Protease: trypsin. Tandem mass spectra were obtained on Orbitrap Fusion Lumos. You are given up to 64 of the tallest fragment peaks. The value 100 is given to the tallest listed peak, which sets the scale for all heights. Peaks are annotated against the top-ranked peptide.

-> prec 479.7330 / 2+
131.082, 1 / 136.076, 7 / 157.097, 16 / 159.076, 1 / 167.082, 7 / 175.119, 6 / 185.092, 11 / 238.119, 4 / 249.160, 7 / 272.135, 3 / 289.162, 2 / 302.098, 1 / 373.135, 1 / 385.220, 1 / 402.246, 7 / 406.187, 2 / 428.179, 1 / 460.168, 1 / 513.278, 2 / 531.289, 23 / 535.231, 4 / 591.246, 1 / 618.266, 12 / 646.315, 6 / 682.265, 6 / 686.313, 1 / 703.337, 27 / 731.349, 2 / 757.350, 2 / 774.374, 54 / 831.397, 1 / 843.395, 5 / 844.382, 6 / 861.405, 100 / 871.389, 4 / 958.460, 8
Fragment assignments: no ion series assigned
Peptide call: unidentified